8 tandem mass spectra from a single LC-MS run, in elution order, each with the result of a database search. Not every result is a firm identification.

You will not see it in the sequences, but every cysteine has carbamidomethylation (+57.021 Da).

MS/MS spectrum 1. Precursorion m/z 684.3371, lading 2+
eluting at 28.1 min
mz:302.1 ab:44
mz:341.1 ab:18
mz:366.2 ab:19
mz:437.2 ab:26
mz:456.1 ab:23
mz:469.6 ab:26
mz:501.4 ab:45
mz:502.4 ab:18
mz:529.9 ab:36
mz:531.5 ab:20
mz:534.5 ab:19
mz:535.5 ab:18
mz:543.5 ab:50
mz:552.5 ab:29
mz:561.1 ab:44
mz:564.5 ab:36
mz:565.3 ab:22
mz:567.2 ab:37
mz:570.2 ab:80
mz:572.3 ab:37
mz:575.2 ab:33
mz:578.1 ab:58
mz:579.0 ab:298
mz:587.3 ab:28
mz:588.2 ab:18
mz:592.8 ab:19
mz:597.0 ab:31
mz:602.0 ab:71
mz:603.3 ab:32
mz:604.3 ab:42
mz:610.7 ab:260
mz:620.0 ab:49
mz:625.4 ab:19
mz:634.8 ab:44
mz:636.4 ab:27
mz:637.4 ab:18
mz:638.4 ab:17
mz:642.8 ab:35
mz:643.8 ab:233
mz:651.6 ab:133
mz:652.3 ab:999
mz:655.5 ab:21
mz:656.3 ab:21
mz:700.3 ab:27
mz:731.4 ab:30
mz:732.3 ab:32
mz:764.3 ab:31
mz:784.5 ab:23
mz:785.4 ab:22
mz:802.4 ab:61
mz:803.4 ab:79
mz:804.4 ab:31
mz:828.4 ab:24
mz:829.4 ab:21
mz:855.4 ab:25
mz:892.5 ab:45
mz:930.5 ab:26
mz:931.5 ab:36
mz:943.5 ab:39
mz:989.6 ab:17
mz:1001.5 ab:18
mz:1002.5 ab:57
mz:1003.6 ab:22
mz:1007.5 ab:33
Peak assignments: 437.2: b4, 587.3: y5-NH3, 604.3: y5, 610.7: b11²⁺, 636.4: b6, 732.3: y6, 764.3: b7, 803.4: y7, 804.4: y7 13C, 892.5: b8, 931.5: y8, 1002.5: y9, 1003.6: y9 13C, 1007.5: b9
Rank 1: SMM(ox)AKAKKN(deam)NVE (prob. 0.60) / SM(ox)MAKAKKN(deam)NVE (prob. 0.35)
The site of the modification is ambiguous.

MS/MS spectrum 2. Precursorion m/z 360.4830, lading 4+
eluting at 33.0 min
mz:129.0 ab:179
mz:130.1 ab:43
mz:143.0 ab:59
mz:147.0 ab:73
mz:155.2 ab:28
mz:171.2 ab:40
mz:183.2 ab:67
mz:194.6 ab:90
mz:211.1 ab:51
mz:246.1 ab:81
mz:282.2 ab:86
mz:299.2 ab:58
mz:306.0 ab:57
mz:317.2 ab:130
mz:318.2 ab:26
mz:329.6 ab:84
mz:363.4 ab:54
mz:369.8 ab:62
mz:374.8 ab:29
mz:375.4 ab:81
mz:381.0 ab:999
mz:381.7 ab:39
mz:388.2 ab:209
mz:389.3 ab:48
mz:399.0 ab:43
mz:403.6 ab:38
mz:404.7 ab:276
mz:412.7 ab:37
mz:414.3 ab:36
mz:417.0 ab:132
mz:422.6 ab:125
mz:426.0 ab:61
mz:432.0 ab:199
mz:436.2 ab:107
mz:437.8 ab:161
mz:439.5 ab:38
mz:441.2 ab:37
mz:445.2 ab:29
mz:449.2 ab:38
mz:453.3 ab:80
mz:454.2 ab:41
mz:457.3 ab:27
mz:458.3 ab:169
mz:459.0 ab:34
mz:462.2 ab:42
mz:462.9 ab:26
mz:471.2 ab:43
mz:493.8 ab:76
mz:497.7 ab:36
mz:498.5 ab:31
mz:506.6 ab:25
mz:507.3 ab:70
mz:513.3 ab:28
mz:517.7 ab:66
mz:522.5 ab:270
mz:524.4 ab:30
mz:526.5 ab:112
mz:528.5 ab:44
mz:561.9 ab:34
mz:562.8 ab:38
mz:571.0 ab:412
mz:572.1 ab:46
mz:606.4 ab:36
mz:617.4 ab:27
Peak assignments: 147.0: y1, 194.6: y4²⁺, 246.1: y2, 282.2: b3-NH3 or y8³⁺, 317.2: y3, 329.6: y10³⁺, 381.0: y12³⁺, 388.2: y4, 389.3: y4 13C, 404.7: y13³⁺, 422.6: y8²⁺, 436.2: b5-NH3, 437.8: y14³⁺, 458.3: y9²⁺, 522.5: y11²⁺, 524.4: b6, 526.5: b11²⁺, 571.0: y12²⁺, 617.4: y6
Rank 1: KVAPGAAKVTKAAVK (prob. 0.99)
Calculated mass: 1437.9031 Da | Error: -0.2 ppm | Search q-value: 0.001 | Termini: one end was not made by the enzyme

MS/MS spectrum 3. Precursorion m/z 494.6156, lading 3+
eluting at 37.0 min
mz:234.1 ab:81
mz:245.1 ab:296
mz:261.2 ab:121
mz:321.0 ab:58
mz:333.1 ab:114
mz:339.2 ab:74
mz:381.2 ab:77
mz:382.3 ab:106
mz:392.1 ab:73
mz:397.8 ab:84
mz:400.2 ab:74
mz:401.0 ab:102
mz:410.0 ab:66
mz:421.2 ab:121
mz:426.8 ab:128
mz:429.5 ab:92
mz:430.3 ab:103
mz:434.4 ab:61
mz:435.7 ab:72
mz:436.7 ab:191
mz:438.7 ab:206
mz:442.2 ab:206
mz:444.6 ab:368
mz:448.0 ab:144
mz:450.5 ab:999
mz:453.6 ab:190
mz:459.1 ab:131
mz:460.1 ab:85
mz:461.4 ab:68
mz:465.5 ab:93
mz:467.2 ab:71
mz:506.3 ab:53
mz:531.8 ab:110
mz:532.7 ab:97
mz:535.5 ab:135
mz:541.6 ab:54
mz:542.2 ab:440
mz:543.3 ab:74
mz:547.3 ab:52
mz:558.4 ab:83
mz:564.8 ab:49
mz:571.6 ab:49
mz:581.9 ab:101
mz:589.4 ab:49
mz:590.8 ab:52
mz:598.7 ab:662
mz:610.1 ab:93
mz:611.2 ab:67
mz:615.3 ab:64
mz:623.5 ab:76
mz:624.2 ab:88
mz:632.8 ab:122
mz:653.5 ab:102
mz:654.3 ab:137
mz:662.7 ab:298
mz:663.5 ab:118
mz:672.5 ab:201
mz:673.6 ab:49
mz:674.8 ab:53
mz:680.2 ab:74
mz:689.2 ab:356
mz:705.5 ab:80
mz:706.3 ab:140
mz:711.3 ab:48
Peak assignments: 400.2: b4, 506.3: y9²⁺, 535.5: y5, 542.2: b6 or y10²⁺, 581.9: b11²⁺, 598.7: y11²⁺, 662.7: y12²⁺, 689.2: b13²⁺, 705.5: b7, 706.3: y13²⁺
Rank 1: ASKLAAYNKKSTIS (prob. 0.99)
Calculated mass: 1480.8249 Da | Error: +0.0 ppm | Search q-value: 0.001 | Termini: one end was not made by the enzyme

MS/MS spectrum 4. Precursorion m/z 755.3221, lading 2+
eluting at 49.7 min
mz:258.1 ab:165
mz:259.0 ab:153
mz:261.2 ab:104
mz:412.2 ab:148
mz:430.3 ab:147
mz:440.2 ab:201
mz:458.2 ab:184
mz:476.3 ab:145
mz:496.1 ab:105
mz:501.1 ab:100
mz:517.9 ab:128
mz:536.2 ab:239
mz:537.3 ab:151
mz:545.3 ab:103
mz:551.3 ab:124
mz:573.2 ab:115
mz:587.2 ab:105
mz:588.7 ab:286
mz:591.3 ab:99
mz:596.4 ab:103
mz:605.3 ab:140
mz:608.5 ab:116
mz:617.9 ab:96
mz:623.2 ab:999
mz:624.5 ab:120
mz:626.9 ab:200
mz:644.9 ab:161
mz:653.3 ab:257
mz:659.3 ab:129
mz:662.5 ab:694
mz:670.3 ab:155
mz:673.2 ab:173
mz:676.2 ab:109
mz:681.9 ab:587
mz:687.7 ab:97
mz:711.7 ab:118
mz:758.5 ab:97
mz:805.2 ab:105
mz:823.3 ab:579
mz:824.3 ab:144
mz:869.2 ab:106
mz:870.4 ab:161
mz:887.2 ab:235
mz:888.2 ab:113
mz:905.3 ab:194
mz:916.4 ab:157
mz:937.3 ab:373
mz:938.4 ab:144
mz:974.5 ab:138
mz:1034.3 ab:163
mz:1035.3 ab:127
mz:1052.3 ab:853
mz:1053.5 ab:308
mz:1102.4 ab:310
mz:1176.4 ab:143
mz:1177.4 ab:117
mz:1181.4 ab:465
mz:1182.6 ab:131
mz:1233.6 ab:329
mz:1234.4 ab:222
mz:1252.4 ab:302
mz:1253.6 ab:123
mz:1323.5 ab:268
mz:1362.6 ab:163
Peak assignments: 258.1: b3, 412.2: y7²⁺, 430.3: a5, 440.2: b5-H2O, 458.2: b5, 536.2: y4, 573.2: b6, 591.3: y10²⁺, 623.2: y5, 626.9: y11²⁺, 659.3: a7, 662.5: y12²⁺, 670.3: b7-NH3, 681.9: b13²⁺, 711.7: y13²⁺, 823.3: y7, 824.3: y7 13C, 869.2: b9-H2O, 887.2: b9, 888.2: b9 13C, 937.3: y8, 938.4: y8 13C, 974.5: b10, 1034.3: y9-H2O, 1035.3: y9-H2O 13C, 1052.3: y9, 1102.4: b11, 1181.4: y10, 1182.6: y10 13C, 1233.6: b12, 1252.4: y11, 1253.6: y11 13C, 1323.5: y12, 1362.6: b13
Rank 1: SVAAEN(deam)NAESKMEE (prob. 0.75) / SVAAENN(deam)AESKMEE (prob. 0.25)
The site of the modification is ambiguous.

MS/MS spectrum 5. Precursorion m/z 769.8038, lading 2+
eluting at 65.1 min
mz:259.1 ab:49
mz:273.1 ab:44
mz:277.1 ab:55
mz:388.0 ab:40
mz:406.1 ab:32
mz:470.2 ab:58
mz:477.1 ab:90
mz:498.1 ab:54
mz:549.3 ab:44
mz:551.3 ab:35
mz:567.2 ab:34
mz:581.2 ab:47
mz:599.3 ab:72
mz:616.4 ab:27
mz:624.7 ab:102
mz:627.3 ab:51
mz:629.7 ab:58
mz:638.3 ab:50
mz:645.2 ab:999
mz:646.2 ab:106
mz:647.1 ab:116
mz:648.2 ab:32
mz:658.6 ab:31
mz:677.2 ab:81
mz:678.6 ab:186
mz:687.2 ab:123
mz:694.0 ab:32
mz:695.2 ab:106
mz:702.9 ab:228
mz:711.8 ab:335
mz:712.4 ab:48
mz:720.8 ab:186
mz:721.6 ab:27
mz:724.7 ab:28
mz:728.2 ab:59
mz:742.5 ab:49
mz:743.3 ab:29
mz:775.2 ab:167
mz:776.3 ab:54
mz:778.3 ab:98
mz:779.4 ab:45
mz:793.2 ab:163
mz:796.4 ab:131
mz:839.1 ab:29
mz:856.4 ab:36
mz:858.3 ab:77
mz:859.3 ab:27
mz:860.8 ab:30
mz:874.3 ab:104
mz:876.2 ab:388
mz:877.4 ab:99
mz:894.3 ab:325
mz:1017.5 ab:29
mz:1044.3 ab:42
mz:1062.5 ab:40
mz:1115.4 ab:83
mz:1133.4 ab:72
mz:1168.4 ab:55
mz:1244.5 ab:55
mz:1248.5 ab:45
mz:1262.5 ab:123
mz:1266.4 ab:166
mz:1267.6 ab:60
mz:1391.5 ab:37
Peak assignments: 259.1: y2-H2O, 273.1: b3, 277.1: y2, 388.0: y3-H2O, 406.1: y3, 477.1: y4, 567.2: b7-H3PO4, 645.2: y6, 646.2: y6 13C, 647.1: b7-H2O, 695.2: b8-H3PO4, 720.8: precursor-H3PO4²⁺, 728.2: y7-H2O, 775.2: b8-H2O, 793.2: b8, 796.4: b9-H3PO4, 856.4: y8-H2O, 874.3: y8, 876.2: b9-H2O, 894.3: b9, 1044.3: b11-H2O, 1115.4: b12-H2O, 1133.4: b12, 1168.4: y12-H3PO4, 1244.5: b13-H2O, 1248.5: y12-H2O, 1262.5: b13, 1266.4: y12, 1267.6: y12 13C, 1391.5: b14
Rank 1: GNTPS(ph)GAQTPAAEEE (prob. 0.90) / GNT(ph)PSGAQTPAAEEE (prob. 0.05)
The site of the modification is ambiguous.
Calculated mass: 1537.5934 Da | Error: -0.2 ppm

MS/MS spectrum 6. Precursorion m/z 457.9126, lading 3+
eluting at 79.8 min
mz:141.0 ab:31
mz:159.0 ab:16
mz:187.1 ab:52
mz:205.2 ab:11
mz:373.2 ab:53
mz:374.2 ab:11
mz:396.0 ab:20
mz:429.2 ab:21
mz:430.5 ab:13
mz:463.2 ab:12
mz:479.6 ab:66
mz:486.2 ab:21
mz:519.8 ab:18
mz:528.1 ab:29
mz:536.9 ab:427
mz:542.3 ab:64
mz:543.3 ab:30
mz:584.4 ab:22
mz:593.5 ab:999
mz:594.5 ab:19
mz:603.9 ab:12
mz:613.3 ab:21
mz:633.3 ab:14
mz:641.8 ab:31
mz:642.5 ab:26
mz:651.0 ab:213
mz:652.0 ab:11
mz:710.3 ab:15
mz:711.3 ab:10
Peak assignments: 187.1: b2, 479.6: y8²⁺, 536.9: y9²⁺, 584.4: y10-H2O²⁺, 593.5: y10²⁺, 641.8: y11-H2O²⁺, 651.0: y11²⁺
Rank 1: ADIN(deam)GLRRVLDE (prob. 0.55)

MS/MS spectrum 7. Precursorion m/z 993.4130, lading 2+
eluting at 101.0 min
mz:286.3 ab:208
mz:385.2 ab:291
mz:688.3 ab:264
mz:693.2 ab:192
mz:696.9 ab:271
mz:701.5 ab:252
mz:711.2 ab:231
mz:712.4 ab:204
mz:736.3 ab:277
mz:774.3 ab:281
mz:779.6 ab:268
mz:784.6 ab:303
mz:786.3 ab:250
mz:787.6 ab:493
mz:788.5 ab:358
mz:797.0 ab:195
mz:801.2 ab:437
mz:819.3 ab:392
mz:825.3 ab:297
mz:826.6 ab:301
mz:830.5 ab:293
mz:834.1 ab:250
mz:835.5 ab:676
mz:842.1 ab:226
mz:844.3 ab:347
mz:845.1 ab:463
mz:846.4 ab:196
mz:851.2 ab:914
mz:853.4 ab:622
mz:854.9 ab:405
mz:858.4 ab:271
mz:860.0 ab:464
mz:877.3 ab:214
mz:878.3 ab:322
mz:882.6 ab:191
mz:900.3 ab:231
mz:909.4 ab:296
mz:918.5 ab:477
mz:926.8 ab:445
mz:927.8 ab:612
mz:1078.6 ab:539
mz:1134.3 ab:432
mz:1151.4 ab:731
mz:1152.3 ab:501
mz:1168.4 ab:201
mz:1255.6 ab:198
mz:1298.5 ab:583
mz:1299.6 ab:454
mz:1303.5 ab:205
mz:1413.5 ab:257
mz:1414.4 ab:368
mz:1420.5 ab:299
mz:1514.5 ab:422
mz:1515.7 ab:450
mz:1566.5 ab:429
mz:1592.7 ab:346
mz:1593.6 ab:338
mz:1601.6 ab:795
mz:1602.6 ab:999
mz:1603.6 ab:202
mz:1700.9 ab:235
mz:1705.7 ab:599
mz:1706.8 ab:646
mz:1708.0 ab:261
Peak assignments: 286.3: b3, 385.2: b4, 688.3: b7, 797.0: b15²⁺, 819.3: y7, 835.5: b8, 842.1: y15-H2O²⁺, 851.2: y15²⁺, 853.4: b16²⁺, 900.3: y16²⁺, 1151.4: y10, 1152.3: y10 13C, 1298.5: y11, 1299.6: y11 13C, 1413.5: y12, 1514.5: y13, 1592.7: b15, 1593.6: b15 13C, 1601.6: y14, 1700.9: y15, 1705.7: b16, 1706.8: b16 13C
Rank 1: DAVVSTDFCGDNHSSIFD (prob. 0.99)
Calculated mass: 1984.8109 Da | Error: +0.3 ppm | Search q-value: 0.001 | Termini: one end was not made by the enzyme

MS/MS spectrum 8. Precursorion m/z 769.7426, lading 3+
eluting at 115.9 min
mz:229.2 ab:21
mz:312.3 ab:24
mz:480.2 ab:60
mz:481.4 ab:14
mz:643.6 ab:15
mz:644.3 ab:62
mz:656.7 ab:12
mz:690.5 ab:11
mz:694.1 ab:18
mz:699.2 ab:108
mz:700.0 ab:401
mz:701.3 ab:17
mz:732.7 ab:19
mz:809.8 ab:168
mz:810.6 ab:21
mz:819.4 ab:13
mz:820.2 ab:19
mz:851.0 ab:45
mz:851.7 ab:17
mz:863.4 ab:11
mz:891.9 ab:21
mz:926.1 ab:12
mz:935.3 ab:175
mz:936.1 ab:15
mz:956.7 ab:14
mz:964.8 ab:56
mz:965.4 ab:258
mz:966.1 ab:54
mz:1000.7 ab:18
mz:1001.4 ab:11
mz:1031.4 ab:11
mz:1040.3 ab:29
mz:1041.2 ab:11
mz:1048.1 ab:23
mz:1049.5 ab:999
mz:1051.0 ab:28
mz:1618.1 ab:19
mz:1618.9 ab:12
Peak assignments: 229.2: y2, 700.0: y19³⁺, 809.8: y14²⁺, 965.4: y17²⁺, 1049.5: y19²⁺
Rank 1: (+26)-LAPAPVDPSVHKWFYISGSPL (prob. 0.40)

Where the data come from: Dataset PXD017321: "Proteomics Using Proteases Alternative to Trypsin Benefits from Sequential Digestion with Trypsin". Sample from Schizosaccharomyces pombe OY26. Experimental condition: strain: oy26; material: whole cell lysate; extract: in-gel digest with GluC. Proteins were cut into peptides with Glu-C. Instrument: LTQ Orbitrap Elite (fragmentation by CID). The fragment scans are low resolution (about ±0.5 m/z).